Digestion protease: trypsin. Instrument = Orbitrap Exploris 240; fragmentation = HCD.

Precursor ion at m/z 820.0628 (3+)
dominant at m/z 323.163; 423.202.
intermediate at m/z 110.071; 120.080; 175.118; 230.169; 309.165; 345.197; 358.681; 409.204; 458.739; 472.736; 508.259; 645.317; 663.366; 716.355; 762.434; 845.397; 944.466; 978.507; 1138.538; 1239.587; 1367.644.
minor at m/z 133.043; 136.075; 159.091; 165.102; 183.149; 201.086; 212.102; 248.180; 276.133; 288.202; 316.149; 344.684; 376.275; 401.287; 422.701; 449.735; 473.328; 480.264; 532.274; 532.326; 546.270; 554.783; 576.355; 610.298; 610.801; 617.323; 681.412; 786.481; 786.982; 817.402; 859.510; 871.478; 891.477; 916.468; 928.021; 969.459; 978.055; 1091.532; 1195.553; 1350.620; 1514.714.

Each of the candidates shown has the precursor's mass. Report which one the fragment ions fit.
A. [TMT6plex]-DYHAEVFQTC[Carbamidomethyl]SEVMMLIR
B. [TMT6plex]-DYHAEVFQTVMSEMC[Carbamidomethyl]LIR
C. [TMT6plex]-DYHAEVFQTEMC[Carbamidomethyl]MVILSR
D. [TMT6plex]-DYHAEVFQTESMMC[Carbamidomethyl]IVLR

Candidate A. Series b and y, matched ions: 25 for A, 20 for B, 18 for C and 19 for D.

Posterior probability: 99%
Ions assigned:
110.071  Imm-H
120.080  Imm-F
133.043  Imm-C(cam)
136.075  Imm-Y
175.118  y(1)
201.086  internal-AE
230.169  whole tag
276.133  internal-FQ
288.202  y(2)
316.149  internal-SEV
323.163  b(3)++
345.197  b(1)
358.681  b(4)++
401.287  y(3)
423.202  b(5)++
472.736  b(6)++
480.264  a(2)
508.259  b(2)
532.326  y(4)
546.270  b(7)++
610.298  b(8)++
610.801  b(8)++ 13C
617.323  a(3)
645.317  b(3)
663.366  y(5)
716.355  b(4)
762.434  y(6)
817.402  a(5)
845.397  b(5)
891.477  y(7)
916.468  a(6)
944.466  b(6)
978.507  y(8)
1091.532  b(7)
1138.538  y(9)
1239.587  y(10)
1350.620  y(11)-NH3
1367.644  y(11)
1514.714  y(12)